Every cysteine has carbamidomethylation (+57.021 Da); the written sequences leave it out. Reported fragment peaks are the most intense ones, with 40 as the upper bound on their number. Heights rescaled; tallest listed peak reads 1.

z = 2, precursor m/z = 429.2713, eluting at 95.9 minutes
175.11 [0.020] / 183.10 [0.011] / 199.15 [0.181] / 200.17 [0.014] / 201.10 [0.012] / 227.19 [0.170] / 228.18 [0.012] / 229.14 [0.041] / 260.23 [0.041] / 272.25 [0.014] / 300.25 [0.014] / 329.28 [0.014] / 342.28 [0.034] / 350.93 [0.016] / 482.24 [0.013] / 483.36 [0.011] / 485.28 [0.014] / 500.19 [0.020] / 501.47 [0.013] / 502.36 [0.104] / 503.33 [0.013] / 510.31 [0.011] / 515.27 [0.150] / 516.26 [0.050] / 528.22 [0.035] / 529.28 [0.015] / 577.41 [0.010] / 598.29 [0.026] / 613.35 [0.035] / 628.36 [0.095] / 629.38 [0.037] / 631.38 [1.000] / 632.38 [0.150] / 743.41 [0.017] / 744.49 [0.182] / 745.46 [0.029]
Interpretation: ILEIELK
Est. probability: 95%
Modifications: none
Molecular formula: C40H72N8O12
Precursor error: +1.3 ppm
Intensity explained: 74%
Bond coverage: 4 of 6
Measured neutral mass: 856.528 Da
Ions assigned:
* 260.23 = y2
* 502.36 = y4
* 631.38 = y5
* 744.49 = y6
* 227.19 = b2
* 598.29 = b5
* 613.35 = y5-H2O
* 199.15 = a2
* 503.33 = y4 13C
* 632.38 = y5 13C
* 745.46 = y6 13C

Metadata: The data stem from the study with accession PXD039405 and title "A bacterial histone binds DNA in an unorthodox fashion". Sample details: organism: Bdellovibrio bacteriovorus; material: cells; extract: sucrose gradient top fraction (soluble cytosolic proteins); method: LTQ Orbitrap Velos, CID, 120 min stepped gradient. Enzyme used for proteolysis: trypsin. Acquired with CID fragmentation. MS2 resolution: low (0.5 m/z tolerance).